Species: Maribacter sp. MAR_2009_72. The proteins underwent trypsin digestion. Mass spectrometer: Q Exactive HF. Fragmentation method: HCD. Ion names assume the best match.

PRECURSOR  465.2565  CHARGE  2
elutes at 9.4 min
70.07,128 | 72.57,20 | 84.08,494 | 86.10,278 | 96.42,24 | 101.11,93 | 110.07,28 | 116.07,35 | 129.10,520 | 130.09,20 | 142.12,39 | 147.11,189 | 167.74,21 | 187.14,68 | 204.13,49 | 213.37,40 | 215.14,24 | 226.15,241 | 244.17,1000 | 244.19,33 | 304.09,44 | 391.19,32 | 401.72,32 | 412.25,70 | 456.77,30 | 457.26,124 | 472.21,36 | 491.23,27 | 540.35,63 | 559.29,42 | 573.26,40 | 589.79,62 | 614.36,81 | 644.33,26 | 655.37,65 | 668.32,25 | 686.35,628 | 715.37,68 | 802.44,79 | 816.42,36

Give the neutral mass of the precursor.
Evaluating 2 × (m/z − 1.00728) gives 928.498 Da.

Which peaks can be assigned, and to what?
147.11 y1
244.17 y2
644.33 y5
715.37 y6
816.42 y7
215.14 b2
686.35 b6
129.10 y1-H2O
130.09 y1-NH3
226.15 y2-H2O
187.14 a2
472.21 internal-AERD
70.07 imm. P
84.08 imm. K-NH3
86.10 imm. L/I
101.11 imm. K

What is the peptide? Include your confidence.
ITAERDPK [almost certain, 98%]

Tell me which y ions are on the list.
y1, y2, y5, y6 and y7.

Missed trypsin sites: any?
Number missed: 1, directly after R5.

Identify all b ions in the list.
b2 and b6.

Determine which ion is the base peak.
The identity of the m/z 244.17 peak is y2: the last 2 residues (PK), charge 1+.